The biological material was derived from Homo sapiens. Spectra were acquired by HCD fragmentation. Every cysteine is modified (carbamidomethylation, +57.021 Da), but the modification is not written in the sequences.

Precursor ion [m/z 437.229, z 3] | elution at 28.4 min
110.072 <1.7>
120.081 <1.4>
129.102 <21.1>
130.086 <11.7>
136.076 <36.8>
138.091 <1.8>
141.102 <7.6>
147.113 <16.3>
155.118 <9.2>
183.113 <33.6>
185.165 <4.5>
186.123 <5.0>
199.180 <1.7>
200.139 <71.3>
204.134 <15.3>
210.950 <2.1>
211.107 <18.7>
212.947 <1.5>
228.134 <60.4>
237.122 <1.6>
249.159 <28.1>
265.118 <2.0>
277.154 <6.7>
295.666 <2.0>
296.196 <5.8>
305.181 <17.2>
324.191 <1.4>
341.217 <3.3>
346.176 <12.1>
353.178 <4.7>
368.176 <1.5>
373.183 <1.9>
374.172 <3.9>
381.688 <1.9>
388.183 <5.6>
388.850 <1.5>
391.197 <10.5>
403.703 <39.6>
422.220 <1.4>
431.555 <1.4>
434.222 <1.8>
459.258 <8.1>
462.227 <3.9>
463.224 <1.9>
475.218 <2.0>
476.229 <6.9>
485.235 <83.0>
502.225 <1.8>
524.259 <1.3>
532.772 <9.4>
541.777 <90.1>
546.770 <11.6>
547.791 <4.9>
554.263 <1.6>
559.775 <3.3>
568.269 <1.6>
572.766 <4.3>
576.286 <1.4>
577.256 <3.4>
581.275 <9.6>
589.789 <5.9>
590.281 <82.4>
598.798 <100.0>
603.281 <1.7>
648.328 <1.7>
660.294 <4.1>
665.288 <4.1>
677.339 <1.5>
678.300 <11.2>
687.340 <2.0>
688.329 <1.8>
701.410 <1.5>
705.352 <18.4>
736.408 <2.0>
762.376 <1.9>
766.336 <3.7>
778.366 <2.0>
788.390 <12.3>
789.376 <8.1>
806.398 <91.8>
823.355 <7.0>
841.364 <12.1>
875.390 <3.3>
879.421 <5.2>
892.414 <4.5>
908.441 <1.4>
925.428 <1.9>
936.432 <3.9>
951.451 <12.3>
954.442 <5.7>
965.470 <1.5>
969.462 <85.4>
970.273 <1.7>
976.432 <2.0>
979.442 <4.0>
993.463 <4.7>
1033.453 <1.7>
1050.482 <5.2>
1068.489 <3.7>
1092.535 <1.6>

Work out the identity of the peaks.
y1: 147.113
y2: 204.134
y3: 305.181
y4: 434.222
y5++: 295.666
y6: 705.352
y6++: 353.178
y7: 806.398
y7++: 403.703
y8: 969.462
y8++: 485.235
y9++: 541.777
y10++: 598.798
b2: 228.134
b3: 341.217
y1-H2O: 129.102
y1-NH3: 130.086
y2-H2O: 186.123
y6-H2O: 687.340
y6-NH3: 688.329
y7-H2O: 788.390
y7-NH3: 789.376
y8-H2O: 951.451
y8-H2O++: 476.229
y9-H2O++: 532.772
y10-H2O++: 589.789
y10-NH3++: 590.281
b2-NH3: 211.107
b3-NH3: 324.191
a2: 200.139
precursor-NH3+++: 431.555
internal-YT-CO: 237.122
internal-LY-CO: 249.159
internal-YT: 265.118
internal-LY: 277.154
internal-TDR: 373.183
internal-NLY: 391.197
internal-TDRE: 502.225
imm(Y): 136.076

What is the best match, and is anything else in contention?
* INLYTDRETGK [99%]

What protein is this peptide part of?
RNA-binding protein FUS (FUS, P35637), residues 322 to 332.

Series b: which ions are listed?
b2 and b3.